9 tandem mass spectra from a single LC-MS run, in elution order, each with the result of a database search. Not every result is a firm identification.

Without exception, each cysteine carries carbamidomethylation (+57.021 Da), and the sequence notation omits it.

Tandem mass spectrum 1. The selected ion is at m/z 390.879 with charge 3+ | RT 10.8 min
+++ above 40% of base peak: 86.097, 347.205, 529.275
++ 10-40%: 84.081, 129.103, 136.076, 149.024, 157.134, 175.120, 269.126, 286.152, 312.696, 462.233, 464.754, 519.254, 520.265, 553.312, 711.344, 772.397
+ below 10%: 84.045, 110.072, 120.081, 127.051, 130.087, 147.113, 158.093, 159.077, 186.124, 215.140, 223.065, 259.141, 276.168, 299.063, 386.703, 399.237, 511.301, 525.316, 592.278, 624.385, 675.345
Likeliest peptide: IERPGVGDATR
Assignment confidence: 99%
PTMs: none
Measured neutral mass: 1169.615 Da
Labelled peaks: 529.275 (y(10)^2) | 86.097 (immonium L/I) | 347.205 (y(3)) | 519.254 (y(5)) | 553.312 (b(5)) | 464.754 (y(9)^2) | 175.120 (y(1)) | 520.265 (y(10)-H2O^2) | 772.397 (y(8)) | 286.152 (int ER) | 462.233 (y(4)) | 276.168 (y(2)) | 215.140 (a(2)) | 386.703 (y(8)^2) | 158.093 (y(1)-NH3) | 399.237 (b(3)) | 84.045 (immonium E-H2O) | 525.316 (a(5)) | 675.345 (y(7)) | 259.141 (y(2)-NH3)

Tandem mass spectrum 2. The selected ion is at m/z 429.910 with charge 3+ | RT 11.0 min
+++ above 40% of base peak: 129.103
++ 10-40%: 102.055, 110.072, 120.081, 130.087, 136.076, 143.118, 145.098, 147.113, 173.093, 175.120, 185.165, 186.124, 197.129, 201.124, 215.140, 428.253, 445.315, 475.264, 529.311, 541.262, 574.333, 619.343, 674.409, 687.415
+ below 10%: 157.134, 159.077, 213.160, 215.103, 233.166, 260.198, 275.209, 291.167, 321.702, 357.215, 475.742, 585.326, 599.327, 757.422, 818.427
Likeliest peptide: KEVIDEEGLKK
Assignment confidence: 90%
PTMs: none
Measured neutral mass: 1286.708 Da
Labelled peaks: 129.103 (y(1)-H2O) | 147.113 (y(1)) | 102.055 (immonium E) | 130.087 (y(1)-NH3) | 445.315 (y(4)) | 275.209 (y(2)) | 585.326 (b(5)) | 357.215 (b(3)) | 818.427 (y(7))

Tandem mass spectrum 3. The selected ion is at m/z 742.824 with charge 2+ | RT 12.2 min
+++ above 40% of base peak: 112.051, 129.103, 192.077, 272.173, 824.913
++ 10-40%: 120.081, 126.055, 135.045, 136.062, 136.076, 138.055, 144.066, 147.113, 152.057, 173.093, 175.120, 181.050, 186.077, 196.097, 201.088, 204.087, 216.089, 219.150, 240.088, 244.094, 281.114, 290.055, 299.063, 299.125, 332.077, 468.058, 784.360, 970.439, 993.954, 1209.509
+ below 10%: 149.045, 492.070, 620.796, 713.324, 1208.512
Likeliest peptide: AEENAWADANHEK
Assignment confidence: 90%
PTMs: none
Measured neutral mass: 1483.633 Da
Labelled peaks: 129.103 (y(1)-H2O) | 784.360 (y(7)) | 970.439 (y(8)) | 201.088 (b(2)) | 173.093 (a(2)) | 147.113 (y(1)) | 713.324 (y(6))

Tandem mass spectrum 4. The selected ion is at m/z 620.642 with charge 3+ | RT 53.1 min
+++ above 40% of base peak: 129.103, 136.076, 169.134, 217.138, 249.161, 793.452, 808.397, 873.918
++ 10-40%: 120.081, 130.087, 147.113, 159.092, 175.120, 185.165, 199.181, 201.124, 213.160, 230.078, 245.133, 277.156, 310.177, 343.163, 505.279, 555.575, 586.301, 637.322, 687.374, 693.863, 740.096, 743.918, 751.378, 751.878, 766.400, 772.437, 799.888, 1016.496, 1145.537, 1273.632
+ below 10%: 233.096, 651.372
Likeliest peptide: LMNDIKESYDELVYK
Assignment confidence: 99%
PTMs: none
Measured neutral mass: 1858.904 Da
Labelled peaks: 808.397 (y(13)^2) | 217.138 (a(2)) | 136.076 (immonium Y) | 129.103 (y(1)-H2O) | 873.918 (y(14)^2) | 310.177 (y(2)) | 185.165 (int LV-CO) | 1145.537 (y(9)) | 245.133 (b(2)) | 147.113 (y(1)) | 693.863 (y(11)^2) | 1016.496 (y(8)) | 766.400 (y(6)) | 343.163 (int NDI) | 230.078 (int ND) | 213.160 (int LV) | 799.888 (y(13)-NH3^2) | 637.322 (y(10)^2) | 751.878 (y(12)^2 13C) | 751.378 (y(12)^2) | 1273.632 (y(10)) | 130.087 (y(1)-NH3) | 651.372 (y(5))

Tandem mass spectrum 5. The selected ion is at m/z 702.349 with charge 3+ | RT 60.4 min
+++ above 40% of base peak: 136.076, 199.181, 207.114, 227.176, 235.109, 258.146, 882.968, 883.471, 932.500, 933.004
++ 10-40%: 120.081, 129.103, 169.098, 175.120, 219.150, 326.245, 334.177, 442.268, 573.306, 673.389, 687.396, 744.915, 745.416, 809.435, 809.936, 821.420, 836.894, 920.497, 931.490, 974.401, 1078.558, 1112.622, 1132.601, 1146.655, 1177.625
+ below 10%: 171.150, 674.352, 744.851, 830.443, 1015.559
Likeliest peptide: MNVRDNEDFTPIDLINAK
Assignment confidence: 60%
Measured neutral mass: 2104.025 Da
Labelled peaks: 120.081 (immonium F) | 442.268 (y(8)^2) | 974.401 (b(8)) | 129.103 (y(1)-H2O) | 673.389 (y(6))

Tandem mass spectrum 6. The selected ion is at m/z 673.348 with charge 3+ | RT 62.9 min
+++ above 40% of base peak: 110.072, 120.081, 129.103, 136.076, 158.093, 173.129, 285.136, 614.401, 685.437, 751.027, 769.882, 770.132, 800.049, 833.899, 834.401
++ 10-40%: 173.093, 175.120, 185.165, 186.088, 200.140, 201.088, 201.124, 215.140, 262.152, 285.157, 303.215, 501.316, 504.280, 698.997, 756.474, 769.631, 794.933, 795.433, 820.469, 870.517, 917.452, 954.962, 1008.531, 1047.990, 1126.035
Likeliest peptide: ELSYNNIQDANAALNIVR
Assignment confidence: 90%
PTMs: none
Measured neutral mass: 2017.022 Da
Labelled peaks: 136.076 (immonium Y) | 834.401 (b(7)) | 685.437 (y(6)) | 614.401 (y(5)) | 158.093 (y(1)-NH3) | 175.120 (y(1)) | 501.316 (y(4)) | 215.140 (a(2)) | 870.517 (y(8)) | 756.474 (y(7))

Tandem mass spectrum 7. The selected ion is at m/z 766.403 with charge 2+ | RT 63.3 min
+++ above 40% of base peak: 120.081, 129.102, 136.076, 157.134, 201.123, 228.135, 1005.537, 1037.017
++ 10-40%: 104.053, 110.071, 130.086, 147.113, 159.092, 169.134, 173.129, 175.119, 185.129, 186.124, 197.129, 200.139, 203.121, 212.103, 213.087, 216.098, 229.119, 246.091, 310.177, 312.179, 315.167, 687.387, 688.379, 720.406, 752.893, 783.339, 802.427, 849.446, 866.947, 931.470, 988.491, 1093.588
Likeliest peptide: (-17.03)-QVVEDLQELYGKK
Assignment confidence: 90%
PTMs: cyclisation to pyroglutamate on the N-terminus
Measured neutral mass: 1530.791 Da
Labelled peaks: 136.076 (immonium Y) | 129.102 (y(1)-H2O) | 147.113 (y(1)) | 720.406 (y(6)-NH3) | 310.177 (b(3)) | 1093.588 (y(9)) | 130.086 (y(1)-NH3)

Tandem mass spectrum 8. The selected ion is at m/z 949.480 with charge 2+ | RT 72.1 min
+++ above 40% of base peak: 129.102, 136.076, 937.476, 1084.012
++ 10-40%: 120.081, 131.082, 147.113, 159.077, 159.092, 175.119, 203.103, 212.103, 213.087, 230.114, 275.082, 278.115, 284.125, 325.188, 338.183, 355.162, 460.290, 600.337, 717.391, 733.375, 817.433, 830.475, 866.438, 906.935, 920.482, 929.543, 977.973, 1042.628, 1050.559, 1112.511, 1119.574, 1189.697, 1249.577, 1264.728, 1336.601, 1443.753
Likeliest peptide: VSDDEYFLVINASNIAK
Assignment confidence: 90%
PTMs: none
Measured neutral mass: 1896.945 Da
Labelled peaks: 136.076 (immonium Y) | 129.102 (y(1)-H2O) | 929.543 (y(9)) | 830.475 (y(8)) | 120.081 (immonium F) | 1042.628 (y(10)) | 284.125 (b(3)-H2O) | 717.391 (y(7)) | 1189.697 (y(11)) | 147.113 (y(1))

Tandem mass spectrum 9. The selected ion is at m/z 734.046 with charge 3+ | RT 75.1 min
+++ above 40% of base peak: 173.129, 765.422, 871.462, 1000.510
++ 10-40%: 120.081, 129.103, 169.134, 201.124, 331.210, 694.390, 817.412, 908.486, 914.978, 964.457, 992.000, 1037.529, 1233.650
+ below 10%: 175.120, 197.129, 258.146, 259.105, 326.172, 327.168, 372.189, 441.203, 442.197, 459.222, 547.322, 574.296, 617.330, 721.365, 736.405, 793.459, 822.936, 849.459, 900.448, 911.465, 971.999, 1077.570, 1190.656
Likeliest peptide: SLGNSPDPLELIDKFGADGVR
Assignment confidence: 99%
PTMs: none
Measured neutral mass: 2199.116 Da
Labelled peaks: 173.129 (a(2)) | 871.462 (y(16)^2) | 1000.510 (y(19)^2) | 765.422 (y(14)^2) | 201.124 (b(2)) | 914.978 (y(17)^2) | 331.210 (y(3)) | 992.000 (y(19)-NH3^2) | 120.081 (immonium F) | 459.222 (b(5)) | 971.999 (y(18)^2) | 258.146 (b(3)) | 721.365 (y(7)) | 574.296 (y(6)) | 849.459 (y(8)) | 259.105 (int GNS) | 175.120 (y(1)) | 372.189 (b(4)) | 1077.570 (y(10)) | 442.197 (b(5)-NH3) | 822.936 (y(15)^2) | 1190.656 (y(11)) | 326.172 (int DPL)

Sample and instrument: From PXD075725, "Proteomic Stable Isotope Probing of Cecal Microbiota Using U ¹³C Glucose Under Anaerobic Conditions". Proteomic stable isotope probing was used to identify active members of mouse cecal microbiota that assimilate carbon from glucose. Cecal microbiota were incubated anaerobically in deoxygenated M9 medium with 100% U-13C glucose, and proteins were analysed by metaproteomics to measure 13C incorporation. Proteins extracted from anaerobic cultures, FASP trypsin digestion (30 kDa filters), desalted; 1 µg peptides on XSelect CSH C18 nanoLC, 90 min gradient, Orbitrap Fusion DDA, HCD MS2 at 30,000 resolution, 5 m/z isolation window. Conditions of this sample: organism: mouse cecal microbiota; treatment: 100% U-13C glucose labelling; medium: deoxygenated M9 medium with 0.3 g/L sodium thioglycolate; setting: anaerobic incubation. Proteins were cut into peptides with trypsin. MS/MS on Orbitrap Fusion Lumos, fragmentation by HCD.